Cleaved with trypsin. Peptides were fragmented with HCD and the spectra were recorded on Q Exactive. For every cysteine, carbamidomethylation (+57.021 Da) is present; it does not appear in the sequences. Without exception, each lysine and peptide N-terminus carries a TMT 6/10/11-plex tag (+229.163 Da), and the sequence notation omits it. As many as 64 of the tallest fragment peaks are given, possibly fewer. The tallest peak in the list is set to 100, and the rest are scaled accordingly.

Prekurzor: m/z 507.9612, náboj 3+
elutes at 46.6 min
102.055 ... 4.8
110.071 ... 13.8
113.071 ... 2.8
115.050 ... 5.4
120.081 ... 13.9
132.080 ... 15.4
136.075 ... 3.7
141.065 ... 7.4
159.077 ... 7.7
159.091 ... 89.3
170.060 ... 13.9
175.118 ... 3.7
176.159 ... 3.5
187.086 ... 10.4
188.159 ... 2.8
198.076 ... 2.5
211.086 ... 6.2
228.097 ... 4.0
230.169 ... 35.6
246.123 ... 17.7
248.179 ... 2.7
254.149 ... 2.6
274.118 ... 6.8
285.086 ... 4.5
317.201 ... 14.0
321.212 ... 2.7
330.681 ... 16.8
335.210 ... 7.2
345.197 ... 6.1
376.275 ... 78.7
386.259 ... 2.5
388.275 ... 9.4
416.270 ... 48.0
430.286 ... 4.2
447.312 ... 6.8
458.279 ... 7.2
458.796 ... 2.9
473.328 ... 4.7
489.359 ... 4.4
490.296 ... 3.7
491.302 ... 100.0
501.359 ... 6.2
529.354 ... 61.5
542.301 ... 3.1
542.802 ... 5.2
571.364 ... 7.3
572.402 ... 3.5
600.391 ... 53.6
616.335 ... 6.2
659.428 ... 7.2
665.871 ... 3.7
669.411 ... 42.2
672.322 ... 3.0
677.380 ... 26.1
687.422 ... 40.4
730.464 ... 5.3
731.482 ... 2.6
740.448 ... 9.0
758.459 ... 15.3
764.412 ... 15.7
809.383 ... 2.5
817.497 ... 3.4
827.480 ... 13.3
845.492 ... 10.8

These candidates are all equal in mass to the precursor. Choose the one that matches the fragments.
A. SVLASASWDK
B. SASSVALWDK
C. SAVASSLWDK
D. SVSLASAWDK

Answer: A

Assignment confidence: 0.99
Marked peaks:
| m/z | ion |
|---|---|
| 376.275 | y1 |
| 491.302 | y2 |
| 677.380 | y3 |
| 764.412 | y4 |
| 317.201 | b1 |
| 416.270 | b2 |
| 529.354 | b3 |
| 600.391 | b4 |
| 687.422 | b5 |
| 758.459 | b6 |
| 845.492 | b7 |
| 330.681 | y3-NH3^2+ |
| 669.411 | b5-H2O |
| 740.448 | b6-H2O |
| 827.480 | b7-H2O |
| 388.275 | a2 |
| 501.359 | a3 |
| 659.428 | a5 |
| 730.464 | a6 |
| 817.497 | a7 |
| 141.065 | internal-AS-H2O |
| 159.077 | internal-AS |
| 246.123 | internal-SW-CO |
| 274.118 | internal-SW |
| 159.091 | immonium W |
| 230.169 | whole tag |